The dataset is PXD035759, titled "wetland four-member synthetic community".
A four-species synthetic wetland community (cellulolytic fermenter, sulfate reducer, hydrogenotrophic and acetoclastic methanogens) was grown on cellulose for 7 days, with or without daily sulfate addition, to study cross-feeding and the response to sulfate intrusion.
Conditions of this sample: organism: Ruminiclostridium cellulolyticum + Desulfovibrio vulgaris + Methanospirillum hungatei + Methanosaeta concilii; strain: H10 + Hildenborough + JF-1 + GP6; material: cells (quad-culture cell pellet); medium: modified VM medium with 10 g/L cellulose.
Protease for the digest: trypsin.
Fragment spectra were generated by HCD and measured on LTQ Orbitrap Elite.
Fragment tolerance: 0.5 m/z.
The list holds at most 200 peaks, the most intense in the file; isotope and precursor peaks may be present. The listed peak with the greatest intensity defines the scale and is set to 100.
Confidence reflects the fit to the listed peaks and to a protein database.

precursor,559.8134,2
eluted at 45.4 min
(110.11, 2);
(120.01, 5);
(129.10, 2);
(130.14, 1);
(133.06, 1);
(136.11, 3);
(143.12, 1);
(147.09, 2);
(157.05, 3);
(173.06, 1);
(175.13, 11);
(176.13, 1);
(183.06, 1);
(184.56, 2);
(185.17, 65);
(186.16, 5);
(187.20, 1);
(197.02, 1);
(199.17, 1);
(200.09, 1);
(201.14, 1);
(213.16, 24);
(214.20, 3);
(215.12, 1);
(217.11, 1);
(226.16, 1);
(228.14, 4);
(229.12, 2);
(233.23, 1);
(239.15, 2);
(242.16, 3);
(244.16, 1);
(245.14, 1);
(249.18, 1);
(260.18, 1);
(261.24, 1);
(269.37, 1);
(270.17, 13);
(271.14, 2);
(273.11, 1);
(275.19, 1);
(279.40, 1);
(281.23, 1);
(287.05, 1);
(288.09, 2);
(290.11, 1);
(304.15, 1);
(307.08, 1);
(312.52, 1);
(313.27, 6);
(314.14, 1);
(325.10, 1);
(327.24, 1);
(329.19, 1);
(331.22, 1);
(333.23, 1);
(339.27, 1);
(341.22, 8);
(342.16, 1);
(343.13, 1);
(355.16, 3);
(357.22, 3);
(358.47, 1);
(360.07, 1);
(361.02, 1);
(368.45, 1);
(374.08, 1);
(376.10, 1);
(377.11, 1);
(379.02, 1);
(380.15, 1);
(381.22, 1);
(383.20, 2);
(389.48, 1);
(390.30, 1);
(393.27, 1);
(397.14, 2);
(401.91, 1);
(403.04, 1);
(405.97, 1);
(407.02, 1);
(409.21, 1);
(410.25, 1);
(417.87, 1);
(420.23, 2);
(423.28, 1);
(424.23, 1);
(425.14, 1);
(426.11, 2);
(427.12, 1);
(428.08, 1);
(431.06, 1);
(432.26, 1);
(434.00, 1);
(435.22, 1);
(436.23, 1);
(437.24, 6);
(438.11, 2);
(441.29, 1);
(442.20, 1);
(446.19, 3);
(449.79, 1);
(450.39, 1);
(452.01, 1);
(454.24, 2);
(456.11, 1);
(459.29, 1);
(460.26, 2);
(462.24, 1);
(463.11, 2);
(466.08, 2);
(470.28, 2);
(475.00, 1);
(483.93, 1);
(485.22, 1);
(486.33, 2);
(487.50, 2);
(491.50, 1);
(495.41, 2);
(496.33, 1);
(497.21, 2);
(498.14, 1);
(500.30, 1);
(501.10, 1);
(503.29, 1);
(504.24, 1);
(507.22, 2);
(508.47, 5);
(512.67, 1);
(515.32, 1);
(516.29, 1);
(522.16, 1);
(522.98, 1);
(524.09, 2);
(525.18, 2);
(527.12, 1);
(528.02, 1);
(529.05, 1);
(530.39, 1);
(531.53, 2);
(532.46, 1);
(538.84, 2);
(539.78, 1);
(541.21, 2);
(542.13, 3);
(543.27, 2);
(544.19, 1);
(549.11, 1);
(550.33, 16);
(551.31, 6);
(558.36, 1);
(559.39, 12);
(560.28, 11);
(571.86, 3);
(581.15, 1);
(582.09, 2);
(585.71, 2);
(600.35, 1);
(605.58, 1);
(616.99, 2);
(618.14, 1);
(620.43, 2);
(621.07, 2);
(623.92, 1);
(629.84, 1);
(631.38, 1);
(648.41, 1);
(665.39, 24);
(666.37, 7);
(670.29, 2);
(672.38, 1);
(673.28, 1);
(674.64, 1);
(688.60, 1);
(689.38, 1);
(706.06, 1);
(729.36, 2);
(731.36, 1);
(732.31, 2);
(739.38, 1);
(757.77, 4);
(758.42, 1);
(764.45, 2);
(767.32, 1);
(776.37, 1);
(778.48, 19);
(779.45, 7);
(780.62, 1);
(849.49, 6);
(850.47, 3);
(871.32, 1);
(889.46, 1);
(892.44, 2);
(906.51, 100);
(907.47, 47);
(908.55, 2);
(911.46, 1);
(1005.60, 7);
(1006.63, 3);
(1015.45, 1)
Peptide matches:
1. LVGAIDIFDR (99%)
Mods: none
Elemental formula: C51H83N13O15
Mass error: -0.8 ppm
Taxon: Ruminiclostridium cellulolyticum
Order not shown by the fragments: F8-D9
Fragment ions: 157.05 y1-H2O; 175.13 y1; 185.17 a2; 213.16 b2; 242.16 a3; 270.17 b3; 313.27 a4; 341.22 b4; 437.24 y3; 438.11 y3 iso1; 454.24 b5; 550.33 y4; 665.39 y5; 666.37 y5 iso1; 778.48 y6; 779.45 y6 iso1; 849.49 y7; 850.47 y7 iso1; 906.51 y8; 907.47 y8 iso1; 1005.60 y9; 1006.63 y9 iso1